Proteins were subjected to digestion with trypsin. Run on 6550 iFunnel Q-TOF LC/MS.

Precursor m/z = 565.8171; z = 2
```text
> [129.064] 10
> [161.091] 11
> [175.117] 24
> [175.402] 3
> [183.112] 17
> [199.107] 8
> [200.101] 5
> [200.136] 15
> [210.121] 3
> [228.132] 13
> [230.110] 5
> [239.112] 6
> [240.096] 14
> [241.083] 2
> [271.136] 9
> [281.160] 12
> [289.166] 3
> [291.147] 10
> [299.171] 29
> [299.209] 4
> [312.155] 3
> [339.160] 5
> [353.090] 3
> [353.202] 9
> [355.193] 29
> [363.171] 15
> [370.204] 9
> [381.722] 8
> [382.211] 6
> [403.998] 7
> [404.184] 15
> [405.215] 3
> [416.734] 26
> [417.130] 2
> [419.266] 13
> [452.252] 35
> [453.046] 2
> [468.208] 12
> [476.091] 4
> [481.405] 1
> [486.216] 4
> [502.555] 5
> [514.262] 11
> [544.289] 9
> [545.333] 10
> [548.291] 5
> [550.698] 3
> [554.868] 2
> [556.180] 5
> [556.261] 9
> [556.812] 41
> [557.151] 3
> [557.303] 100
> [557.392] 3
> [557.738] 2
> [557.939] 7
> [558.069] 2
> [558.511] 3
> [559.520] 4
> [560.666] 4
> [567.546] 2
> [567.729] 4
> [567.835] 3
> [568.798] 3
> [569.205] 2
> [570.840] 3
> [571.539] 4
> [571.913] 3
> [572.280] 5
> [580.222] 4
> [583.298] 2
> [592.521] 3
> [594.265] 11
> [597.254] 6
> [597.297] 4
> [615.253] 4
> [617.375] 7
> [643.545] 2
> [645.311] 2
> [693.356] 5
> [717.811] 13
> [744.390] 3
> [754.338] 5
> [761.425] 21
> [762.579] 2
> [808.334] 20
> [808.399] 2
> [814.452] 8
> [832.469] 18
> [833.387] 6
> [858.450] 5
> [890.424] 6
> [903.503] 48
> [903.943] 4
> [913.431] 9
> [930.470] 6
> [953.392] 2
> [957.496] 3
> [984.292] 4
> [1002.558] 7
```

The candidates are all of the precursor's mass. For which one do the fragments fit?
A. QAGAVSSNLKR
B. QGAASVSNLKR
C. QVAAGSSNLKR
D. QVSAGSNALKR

Answer: C
Counting the matched b and y ions gives 5 for A, 4 for B, 12 for C and 5 for D.

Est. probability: 0.98
Fragment matches:
* 129.064 = internal AG
* 175.117 = y1
* 200.101 = internal AAG
* 200.136 = a2
* 210.121 = b2-H2O
* 228.132 = b2
* 281.160 = b3-H2O
* 299.171 = b3
* 370.204 = b4
* 416.734 = y8++
* 452.252 = y9++
* 514.262 = b6
* 556.812 = precursor-H2O++
* 557.303 = precursor-NH3++
* 617.375 = y5
* 744.390 = y7-NH3
* 761.425 = y7
* 814.452 = y8-H2O
* 832.469 = y8
* 903.503 = y9
* 1002.558 = y10